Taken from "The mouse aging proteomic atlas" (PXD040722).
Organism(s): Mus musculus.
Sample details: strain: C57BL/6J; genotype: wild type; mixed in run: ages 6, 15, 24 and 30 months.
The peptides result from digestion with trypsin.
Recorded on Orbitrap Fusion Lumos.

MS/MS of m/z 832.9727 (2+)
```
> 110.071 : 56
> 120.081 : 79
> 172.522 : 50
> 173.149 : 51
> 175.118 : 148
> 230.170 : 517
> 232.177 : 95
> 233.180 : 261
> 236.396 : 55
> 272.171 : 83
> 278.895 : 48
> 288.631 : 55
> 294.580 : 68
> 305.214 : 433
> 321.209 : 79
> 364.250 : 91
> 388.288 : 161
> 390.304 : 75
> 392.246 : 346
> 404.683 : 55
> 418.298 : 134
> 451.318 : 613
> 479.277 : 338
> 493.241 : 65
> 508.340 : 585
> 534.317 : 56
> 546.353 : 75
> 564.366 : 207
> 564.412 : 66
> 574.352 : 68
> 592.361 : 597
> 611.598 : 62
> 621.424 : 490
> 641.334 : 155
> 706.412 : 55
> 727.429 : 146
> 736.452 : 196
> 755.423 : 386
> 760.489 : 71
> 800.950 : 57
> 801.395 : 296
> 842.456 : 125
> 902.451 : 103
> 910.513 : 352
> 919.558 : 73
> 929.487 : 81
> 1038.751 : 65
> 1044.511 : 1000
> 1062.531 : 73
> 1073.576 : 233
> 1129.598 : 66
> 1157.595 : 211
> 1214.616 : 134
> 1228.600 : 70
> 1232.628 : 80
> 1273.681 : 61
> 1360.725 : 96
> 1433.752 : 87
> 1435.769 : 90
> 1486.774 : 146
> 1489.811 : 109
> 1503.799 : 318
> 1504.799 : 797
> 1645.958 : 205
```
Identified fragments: {"451.318": "y1 +K(+304.21)", "508.340": "y2 +G", "621.424": "y3 +I", "736.452": "y4 +D", "910.513": "y6 +SS", "1073.576": "y7 +Y", "1273.681": "y9 +SL", "392.246": "b1 +(+304.21)-S", "479.277": "b2 +S", "592.361": "b3 +L", "755.423": "b4 +Y", "842.456": "b5 +S", "929.487": "b6 +S", "1044.511": "b7 +D", "1157.595": "b8 +I", "1214.616": "b9 +G", "574.352": "b3-18", "364.250": "a1", "564.366": "a3", "727.429": "a4", "1129.598": "a8", "305.214": "cleaved tag"}
Proposed peptide: (+304.21)-SSLYSSDIGK(+304.21)
Estimated confidence: confident, 99%
Not ruled out: none
Modifications: a TMTpro tag on the N-terminus and a TMTpro tag on K10 | Theoretical neutral mass: 1663.9278 Da | Precursor mass error: +1.8 ppm | Matched intensity: 56% | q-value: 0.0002 | Organism: Mus musculus | Neutral mass: 1663.931 Da | Order not fixed by the main ion series: none